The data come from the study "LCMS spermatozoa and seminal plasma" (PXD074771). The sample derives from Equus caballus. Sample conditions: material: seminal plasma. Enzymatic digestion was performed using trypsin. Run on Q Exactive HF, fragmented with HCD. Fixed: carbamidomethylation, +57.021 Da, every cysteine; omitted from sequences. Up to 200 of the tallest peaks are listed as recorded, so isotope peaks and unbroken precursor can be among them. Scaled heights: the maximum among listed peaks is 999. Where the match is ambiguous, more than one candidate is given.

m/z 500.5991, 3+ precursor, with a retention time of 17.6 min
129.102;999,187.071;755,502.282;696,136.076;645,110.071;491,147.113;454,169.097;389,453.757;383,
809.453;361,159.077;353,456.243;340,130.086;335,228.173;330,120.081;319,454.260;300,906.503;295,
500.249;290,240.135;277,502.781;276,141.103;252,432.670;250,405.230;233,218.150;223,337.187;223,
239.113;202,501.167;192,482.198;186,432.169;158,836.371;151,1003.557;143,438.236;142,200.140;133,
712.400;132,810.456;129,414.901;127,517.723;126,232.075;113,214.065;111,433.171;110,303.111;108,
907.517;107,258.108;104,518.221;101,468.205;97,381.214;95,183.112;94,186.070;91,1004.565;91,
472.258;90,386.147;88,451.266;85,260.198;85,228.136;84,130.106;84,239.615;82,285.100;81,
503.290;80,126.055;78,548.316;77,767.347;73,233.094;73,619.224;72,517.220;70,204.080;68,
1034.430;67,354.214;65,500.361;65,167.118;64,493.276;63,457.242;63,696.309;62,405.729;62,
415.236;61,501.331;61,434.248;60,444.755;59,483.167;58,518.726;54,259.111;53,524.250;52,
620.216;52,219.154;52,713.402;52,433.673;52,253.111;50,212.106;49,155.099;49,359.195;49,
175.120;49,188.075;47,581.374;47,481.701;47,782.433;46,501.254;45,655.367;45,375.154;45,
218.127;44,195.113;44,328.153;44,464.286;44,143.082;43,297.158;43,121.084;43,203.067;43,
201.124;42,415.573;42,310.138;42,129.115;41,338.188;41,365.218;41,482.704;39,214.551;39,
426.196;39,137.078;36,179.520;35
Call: DAAPAAPPPGAKPPDK [high, 99%]
Share of listed intensity explained: 50%; Protein's organism: Equus caballus; Residues whose order the peaks leave open: D1-A2, P4-A5, G10-K12, P14-D15
Fragment ions:
- y1, 147.11
- y3, 359.20
- y4, 456.24
- y7, 712.40
- y8, 809.45
- y8^2+, 405.23
- y9, 906.50
- y9^2+, 453.76
- y10, 1003.56
- y10^2+, 502.28
- y13^3+, 414.90
- b2, 187.07
- b3, 258.11
- b5, 426.20
- y1-H2O, 129.10
- y1-NH3, 130.09
- y4-H2O, 438.24
- y9-H2O^2+, 444.76
- y10-H2O^2+, 493.28
- a2, 159.08
- internal-AAP, 240.14
- internal-PPD, 310.14
- internal-PAAP, 337.19
- internal-PGAK, 354.21
- internal-PPGAK, 451.27
- internal-PPPGAK, 548.32
- y1-H2O 13C, 130.11
- b2 13C, 188.08
- internal-PAAP 13C, 338.19
- y8^2+ 13C, 405.73
- y13^3+ 13C, 415.24
- y13^3+ 13C2, 415.57
- y9^2+ 13C, 454.26
- y4 13C, 457.24
- y10^2+ 13C, 502.78
- y7 13C, 713.40
- y8 13C, 810.46
- y10 13C, 1004.57